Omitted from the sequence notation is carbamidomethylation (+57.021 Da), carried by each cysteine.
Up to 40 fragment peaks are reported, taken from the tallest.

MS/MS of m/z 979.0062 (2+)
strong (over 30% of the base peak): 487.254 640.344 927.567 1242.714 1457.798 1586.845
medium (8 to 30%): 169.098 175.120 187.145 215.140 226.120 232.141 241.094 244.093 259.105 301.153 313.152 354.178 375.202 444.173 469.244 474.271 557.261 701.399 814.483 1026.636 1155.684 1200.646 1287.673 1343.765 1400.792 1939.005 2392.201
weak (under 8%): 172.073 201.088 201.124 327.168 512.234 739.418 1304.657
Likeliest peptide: ADVEAALSGSGFLVPPVDGR
Match confidence: 0.90
Runners-up: none
Modified residues: none
Formula: C86H137N23O29
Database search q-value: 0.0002
Species: Streptomyces rimosus
Order taken from the database: A1-A6, G9-L13, P15-D18
Peak identities: 175.120 is y1 | 232.141 is y2 | 557.261 is b6 | 640.344 is y6 | 739.418 is y7 | 1200.646 is y12 | 1287.673 is y13

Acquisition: Derived from Streptomyces rimosus subsp. rimosus. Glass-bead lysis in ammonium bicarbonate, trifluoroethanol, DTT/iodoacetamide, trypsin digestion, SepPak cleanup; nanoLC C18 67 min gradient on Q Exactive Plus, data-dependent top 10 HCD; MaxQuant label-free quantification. Conditions of this sample: material: cells. Protease: trypsin. Multiply charged fragments may be listed at their singly charged m/z, since the data were charge-deconvoluted.